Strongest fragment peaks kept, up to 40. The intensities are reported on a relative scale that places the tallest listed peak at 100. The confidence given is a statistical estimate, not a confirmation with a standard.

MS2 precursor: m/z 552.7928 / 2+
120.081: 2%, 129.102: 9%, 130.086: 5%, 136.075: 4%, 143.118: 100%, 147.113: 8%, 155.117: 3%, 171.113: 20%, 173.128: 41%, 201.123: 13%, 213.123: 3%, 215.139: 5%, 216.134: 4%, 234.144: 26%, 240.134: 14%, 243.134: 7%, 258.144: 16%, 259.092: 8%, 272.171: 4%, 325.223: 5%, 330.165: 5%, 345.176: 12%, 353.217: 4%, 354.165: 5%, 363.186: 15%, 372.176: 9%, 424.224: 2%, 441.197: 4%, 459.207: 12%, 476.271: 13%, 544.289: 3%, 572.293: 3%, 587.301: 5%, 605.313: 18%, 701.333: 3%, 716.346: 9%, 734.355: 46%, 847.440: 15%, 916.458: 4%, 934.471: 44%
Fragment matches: 147.113 (y1+) | 234.144 (y2+) | 363.186 (y3+) | 476.271 (y4+) | 605.313 (y5+) | 734.355 (y6+) | 847.440 (y7+) | 424.224 (y7++) | 934.471 (y8+) | 171.113 (b2+) | 258.144 (b3+) | 129.102 (y1-H2O+) | 130.086 (y1-NH3+) | 216.134 (y2-H2O+) | 345.176 (y3-H2O+) | 587.301 (y5-H2O+) | 716.346 (y6-H2O+) | 916.458 (y8-H2O+) | 240.134 (b3-H2O+) | 353.217 (b4-H2O+) | 143.118 (a2+) | 173.128 (int. LS-CO) | 201.123 (int. LS) | 215.139 (int. LE-CO) | 243.134 (int. LE) | 259.092 (int. EE) | 330.165 (int. SLE) | 354.165 (int. LEE-H2O) | 372.176 (int. LEE) | 459.207 (int. SLEE)
Call: GLSLEEIESK
P(correct): 0.99
Chemical formula: C47H81N11O19; Bond coverage: 8 of 9; Residues the ladder does not order: G1-L2

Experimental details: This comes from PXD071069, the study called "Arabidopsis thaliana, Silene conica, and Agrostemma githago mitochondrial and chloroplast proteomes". Digested with trypsin. Instrument: Q Exactive HF; fragmentation: HCD.